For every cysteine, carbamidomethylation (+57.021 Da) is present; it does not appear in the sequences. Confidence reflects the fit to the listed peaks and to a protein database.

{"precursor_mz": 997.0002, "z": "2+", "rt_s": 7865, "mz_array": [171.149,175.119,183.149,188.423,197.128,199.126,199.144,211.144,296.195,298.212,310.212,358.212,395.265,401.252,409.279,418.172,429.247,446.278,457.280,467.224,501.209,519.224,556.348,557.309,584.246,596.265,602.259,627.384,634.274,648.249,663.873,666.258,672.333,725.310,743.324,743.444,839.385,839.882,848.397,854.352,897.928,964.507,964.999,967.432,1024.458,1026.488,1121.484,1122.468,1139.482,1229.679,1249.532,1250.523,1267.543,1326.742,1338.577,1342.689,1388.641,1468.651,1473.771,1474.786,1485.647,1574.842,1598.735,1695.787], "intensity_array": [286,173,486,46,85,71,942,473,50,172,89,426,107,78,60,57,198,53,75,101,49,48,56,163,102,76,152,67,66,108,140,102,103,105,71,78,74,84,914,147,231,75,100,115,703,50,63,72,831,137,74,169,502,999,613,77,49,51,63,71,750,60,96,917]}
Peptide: VVVPIFAQN[Deamidated]GIEEEYER
Confidence: 99%
Calculated mass: 1991.9840 Da | Precursor mass error: +0.9 ppm | Explained intensity: 78% | Bond coverage: 14 of 16 | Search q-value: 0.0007 | From protein: Anthranilate synthase component 1 (trpE, O66849) | Location: 170-186 | Species: Aquifex aeolicus
Ions assigned:
- b2+, 199.144
- y14+, 1695.787
- y14++, 848.397
- y9+, 1139.482
- y12+, 1485.647
- y8+, 1024.458
- y11+, 1338.577
- y10+, 1267.543
- int(PI-CO), 183.149
- int(PI), 211.144
- int(PIF), 358.212
- a2+, 171.149
- y15++, 897.928
- int(PIFA), 429.247
- y1+, 175.119
- b3+, 298.212
- y10-NH3+, 1250.523
- int(PIFAQ), 557.309
- y6+, 854.352
- y7+, 967.432
- b4+, 395.265
- y5+, 725.310
- int(PIFAQN[Deamidated]), 672.333
- y3+, 467.224
- y13+, 1598.735
- int(VPI), 310.212
- int(VP), 197.128
- y14-NH3++, 839.882
- y4+, 596.265
- int(VPIF), 457.280
- y14-H2O++, 839.385
- y10-H2O+, 1249.532
- y9-NH3+, 1122.468
- y12++, 743.324
- y10++, 634.274
- int(VVPI), 409.279
- int(VVP), 296.195

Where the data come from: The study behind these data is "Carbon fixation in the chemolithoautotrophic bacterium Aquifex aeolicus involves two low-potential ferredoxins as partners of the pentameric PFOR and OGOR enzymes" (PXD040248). Material from Aquifex aeolicus was analysed. Protease: trypsin. Acquired on Q Exactive with HCD.